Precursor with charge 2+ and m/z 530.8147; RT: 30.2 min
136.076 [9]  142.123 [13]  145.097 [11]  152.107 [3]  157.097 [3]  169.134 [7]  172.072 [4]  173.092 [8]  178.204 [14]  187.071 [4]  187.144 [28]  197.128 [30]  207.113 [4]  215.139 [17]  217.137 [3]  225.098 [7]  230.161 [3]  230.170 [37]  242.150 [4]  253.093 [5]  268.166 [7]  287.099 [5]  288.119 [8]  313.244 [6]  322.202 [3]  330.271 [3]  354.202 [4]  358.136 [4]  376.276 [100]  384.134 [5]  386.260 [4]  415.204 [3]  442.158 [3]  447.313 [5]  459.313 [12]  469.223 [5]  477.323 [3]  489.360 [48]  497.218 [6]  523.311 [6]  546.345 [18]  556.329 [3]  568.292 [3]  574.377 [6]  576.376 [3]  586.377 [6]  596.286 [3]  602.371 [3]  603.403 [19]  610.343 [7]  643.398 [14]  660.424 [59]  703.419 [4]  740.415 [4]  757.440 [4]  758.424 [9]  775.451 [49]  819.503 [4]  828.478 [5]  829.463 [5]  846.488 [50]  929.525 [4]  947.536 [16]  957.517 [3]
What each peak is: 145.097 is internal-TA-28 | 172.072 is internal-GN | 173.092 is internal-TA | 187.071 is internal-AD | 187.144 is a2 | 197.128 is b2-18 | 215.139 is b2 | 230.170 is cleaved tag | 268.166 is b3-18 | 287.099 is internal-DGN | 288.119 is internal-TAD | 322.202 is y4-17^2+ | 358.136 is internal-ADGN | 376.276 is y1 | 489.360 is y2 | 586.377 is y3-17 | 603.403 is y3 | 643.398 is y4-17 | 660.424 is y4 | 757.440 is y5-18 | 758.424 is y5-17 | 775.451 is y5 | 828.478 is y6-18 | 829.463 is y6-17 | 846.488 is y6 | 929.525 is y7-18 | 947.536 is y7
Ranked matches:
* ITADGNLK[+229.1629] (99%)
Modifications: a TMT 6/10/11-plex tag on K8; Theoretical neutral mass: 1059.6127 Da; Matched intensity: 73%; Bond coverage: 7 of 7; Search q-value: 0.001; Source protein: Molybdenum cofactor biosynthesis protein 1 (Mocs1, Q5RKZ7); Residues: 320-327; Stretches of unproven order: none

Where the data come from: Origin (species): Mus musculus. Sample details: run type: fraction series; material: liver; genotype: Hlcs floxed; time: 24 h fasted; tmt mix: eGFP-injected control and iCre-injected Hlcs liver knockout; fraction: 21. Protein cleavage by trypsin. Run on Orbitrap Fusion Lumos, fragmented with HCD.